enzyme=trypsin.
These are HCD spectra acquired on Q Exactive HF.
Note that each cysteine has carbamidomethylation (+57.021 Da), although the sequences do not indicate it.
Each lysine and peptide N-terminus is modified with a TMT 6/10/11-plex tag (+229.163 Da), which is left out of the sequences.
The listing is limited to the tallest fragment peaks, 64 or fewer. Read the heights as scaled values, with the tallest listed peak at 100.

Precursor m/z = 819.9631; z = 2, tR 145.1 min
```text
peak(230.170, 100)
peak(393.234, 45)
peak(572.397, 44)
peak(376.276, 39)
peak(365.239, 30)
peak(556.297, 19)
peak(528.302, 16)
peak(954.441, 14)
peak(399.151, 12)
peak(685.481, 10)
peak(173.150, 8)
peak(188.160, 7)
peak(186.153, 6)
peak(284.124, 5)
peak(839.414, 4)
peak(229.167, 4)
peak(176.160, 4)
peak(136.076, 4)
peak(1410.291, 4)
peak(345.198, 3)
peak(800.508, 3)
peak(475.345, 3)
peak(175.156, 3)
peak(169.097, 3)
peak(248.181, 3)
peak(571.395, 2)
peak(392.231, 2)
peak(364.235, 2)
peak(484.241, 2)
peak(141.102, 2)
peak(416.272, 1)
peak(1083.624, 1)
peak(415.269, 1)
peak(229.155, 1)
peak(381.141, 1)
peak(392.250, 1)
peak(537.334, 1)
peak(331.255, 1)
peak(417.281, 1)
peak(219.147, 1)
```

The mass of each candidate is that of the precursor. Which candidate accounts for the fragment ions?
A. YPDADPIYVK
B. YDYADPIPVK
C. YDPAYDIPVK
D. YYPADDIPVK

Chosen: D (YYPADDIPVK). Counting the matched b and y ions gives 3 for A, 6 for B, 8 for C and 10 for D.

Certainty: 99%
What each peak is: 230.170 tag ion, 393.234 b1+, 572.397 y3+, 376.276 y1+, 365.239 a1+, 556.297 b2+, 528.302 a2+, 954.441 b6+, 399.151 PADD internal, 685.481 y4+, 284.124 PAD internal, 839.414 b5+, 136.076 immonium Y, 800.508 y5+, 475.345 y2+, 169.097 PA internal, 141.102 PA-CO internal, 1083.624 y8+